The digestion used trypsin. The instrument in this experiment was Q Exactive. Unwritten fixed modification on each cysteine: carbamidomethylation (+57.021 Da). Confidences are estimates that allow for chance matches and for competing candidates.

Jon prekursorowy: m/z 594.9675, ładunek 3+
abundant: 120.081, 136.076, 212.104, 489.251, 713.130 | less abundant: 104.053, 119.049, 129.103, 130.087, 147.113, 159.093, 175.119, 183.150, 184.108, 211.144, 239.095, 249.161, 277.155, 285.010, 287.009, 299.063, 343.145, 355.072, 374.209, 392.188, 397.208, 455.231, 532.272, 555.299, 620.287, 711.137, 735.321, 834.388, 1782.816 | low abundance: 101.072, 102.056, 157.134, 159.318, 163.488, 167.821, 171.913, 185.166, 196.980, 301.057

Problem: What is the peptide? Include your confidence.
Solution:
1. LYDAPLYIVDMPNMK [99%]

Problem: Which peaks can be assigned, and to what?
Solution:
136.076 → Imm-Y
489.251 → y4
249.161 → a2
129.103 → y1-18
834.388 → y7
620.287 → y5
147.113 → y1
343.145 → int. MPN
735.321 → y6
374.209 → int. PLY
130.087 → y1-17
277.155 → b2
397.208 → int. DAPL
104.053 → Imm-M

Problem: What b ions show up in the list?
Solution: b2.

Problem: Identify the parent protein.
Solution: Replicative DNA helicase (HMPREF9195_01980, A0AA87NQX1, Treponema medium), residues 289 to 303.